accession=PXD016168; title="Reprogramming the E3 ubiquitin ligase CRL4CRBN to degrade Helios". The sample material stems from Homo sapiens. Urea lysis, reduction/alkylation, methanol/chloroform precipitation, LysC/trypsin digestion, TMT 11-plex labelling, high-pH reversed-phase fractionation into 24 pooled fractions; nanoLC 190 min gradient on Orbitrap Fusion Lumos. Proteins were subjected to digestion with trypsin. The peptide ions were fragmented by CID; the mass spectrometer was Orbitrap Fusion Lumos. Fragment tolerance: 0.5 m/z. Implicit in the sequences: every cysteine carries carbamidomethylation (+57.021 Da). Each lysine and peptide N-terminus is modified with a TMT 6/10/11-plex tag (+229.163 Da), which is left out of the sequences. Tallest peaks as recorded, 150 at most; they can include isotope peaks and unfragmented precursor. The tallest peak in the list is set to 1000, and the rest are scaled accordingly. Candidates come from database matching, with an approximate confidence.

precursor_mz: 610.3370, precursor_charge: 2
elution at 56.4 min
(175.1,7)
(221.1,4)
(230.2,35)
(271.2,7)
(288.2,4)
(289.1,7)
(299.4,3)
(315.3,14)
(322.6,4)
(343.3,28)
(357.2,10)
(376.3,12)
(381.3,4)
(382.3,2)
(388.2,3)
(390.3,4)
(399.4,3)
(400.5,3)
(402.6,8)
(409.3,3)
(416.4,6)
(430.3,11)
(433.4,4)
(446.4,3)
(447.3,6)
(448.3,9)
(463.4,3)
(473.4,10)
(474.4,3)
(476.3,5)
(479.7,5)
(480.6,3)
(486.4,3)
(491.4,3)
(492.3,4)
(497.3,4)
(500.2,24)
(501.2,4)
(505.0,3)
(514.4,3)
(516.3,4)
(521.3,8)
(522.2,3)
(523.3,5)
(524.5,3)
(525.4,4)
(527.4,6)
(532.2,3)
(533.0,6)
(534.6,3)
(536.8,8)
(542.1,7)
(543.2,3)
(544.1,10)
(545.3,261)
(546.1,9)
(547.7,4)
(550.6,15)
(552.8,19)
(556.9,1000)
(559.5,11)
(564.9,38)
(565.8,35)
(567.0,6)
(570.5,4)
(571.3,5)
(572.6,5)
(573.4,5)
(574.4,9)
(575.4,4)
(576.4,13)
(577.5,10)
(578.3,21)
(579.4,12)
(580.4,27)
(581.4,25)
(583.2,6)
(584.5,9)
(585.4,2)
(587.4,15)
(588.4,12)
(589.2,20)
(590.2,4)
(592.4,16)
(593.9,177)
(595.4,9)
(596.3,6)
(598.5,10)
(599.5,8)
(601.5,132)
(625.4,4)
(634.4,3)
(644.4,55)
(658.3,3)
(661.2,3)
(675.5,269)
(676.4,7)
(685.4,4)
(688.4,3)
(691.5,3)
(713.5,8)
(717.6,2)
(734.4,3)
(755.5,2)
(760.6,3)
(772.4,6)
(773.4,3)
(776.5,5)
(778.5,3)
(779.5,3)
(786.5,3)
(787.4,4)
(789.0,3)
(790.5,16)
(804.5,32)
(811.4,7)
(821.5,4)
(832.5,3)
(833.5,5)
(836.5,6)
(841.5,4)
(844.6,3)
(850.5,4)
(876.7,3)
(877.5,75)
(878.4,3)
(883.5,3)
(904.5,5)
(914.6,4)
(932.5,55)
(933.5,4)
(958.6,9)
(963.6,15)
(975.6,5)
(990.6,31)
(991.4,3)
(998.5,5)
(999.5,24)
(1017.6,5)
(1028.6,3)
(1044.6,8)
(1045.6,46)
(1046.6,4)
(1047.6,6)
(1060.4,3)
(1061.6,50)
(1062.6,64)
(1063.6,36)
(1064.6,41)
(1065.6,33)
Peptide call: LSDVCQLR
Match confidence: 0.99
Modifications: only the fixed ones
Mass error: +0.1 ppm
Cleavages seen: 6 of 7
Organism: Homo sapiens
What each peak is:
ion	m/z
b1	343.3
b3	545.3
parent-H2O++	601.5
b4	644.4
y5	675.5
y5 iso1	676.4
b5	804.5
y7	877.5
y7 iso1	878.4
b6	932.5
b6 iso1	933.5
b7	1045.6
b7 iso1	1046.6